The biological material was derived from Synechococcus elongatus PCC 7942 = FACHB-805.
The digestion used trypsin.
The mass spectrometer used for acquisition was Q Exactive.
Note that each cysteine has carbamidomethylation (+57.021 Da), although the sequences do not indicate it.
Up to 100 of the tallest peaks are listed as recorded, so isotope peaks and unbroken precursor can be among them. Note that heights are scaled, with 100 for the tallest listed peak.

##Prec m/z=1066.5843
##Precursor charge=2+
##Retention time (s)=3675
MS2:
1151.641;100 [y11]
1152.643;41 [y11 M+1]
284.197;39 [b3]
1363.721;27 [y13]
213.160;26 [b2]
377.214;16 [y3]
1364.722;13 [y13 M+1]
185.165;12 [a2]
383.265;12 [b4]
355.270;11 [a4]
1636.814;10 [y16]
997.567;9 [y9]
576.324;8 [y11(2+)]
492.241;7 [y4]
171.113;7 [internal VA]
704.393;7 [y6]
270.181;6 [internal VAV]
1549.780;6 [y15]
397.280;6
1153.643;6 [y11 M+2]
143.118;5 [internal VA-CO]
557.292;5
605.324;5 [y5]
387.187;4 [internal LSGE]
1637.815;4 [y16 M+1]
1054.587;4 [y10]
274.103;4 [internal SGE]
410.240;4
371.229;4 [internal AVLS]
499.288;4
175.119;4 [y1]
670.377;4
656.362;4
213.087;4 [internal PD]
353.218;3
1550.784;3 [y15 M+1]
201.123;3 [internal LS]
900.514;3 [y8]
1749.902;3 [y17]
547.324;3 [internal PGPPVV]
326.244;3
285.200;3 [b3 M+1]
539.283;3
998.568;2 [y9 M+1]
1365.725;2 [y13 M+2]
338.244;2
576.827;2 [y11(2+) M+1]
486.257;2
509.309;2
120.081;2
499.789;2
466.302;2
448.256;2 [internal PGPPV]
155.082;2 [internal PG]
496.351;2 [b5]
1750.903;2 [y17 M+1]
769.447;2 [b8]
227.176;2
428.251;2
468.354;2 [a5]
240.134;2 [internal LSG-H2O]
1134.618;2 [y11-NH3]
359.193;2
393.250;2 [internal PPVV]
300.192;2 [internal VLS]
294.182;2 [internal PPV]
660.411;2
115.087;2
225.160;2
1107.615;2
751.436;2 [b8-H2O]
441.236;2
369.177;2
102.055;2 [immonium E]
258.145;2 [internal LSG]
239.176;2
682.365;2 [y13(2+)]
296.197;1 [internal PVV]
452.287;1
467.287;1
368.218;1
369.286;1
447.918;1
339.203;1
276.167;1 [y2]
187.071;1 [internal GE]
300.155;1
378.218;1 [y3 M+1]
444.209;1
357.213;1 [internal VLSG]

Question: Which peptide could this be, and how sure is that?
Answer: LVAVLSGEPDPGPPVVIDTTR
Confidence: high, 99%

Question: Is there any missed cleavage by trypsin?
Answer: None present.

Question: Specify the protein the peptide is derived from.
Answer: TPM domain-containing protein (Synpcc7942_1329, Q31NL0), residues 146 to 166 (other genes whose proteins hold it: 1).

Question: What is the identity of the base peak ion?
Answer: That's y11 at m/z 1151.641, in other words the last 11 residues (PGPPVVIDTTR), charge 1+.

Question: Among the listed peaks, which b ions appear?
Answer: b2, b3, b4, b5 and b8.